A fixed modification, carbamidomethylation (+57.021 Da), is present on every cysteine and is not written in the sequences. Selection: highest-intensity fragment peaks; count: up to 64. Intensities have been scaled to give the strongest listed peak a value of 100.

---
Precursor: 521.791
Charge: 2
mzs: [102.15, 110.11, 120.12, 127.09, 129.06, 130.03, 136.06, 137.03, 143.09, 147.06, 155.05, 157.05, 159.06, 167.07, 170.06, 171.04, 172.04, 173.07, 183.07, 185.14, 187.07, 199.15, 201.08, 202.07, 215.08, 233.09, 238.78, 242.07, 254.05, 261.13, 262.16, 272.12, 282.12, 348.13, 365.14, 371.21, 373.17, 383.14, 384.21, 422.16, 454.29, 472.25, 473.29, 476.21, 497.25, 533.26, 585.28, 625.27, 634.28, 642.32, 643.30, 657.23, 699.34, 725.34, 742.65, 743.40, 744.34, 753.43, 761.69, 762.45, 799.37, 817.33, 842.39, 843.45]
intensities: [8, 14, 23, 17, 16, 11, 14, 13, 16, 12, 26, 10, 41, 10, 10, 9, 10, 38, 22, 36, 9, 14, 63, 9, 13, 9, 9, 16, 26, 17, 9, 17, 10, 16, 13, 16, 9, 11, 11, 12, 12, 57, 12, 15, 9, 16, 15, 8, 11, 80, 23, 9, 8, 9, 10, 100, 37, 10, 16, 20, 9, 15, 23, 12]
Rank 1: EAVTGITVSR(+10.01) [0.99]
Monoisotopic mass: 1041.5694 Da
Matched intensity: 51%
Backbone bonds with an ion: 7 of 9
Observed mass: 1041.567 Da
Stretches of unproven order: E1-A2, V8-S9
Peak labels:
m/z 167.07: y1-H2O
m/z 173.07: a2
m/z 183.07: b2-H2O
m/z 185.14: y1
m/z 201.08: b2
m/z 272.12: y2 or a3
m/z 282.12: b3-H2O
m/z 371.21: y3
m/z 373.17: a4
m/z 383.14: b4-H2O
m/z 454.29: y4-H2O
m/z 472.25: y4
m/z 473.29: y4 M+1
m/z 585.28: y5
m/z 642.32: y6
m/z 643.30: y6 M+1
m/z 743.40: y7
m/z 744.34: y7 M+1
m/z 753.43: b8-H2O
m/z 842.39: y8
m/z 843.45: y8 M+1

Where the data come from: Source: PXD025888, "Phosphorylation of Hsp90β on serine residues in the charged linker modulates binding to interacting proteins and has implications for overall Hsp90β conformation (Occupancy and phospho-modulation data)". Source species: Homo sapiens. The spectra were recorded on Orbitrap Fusion. The fragment scans are low resolution (about ±0.5 m/z).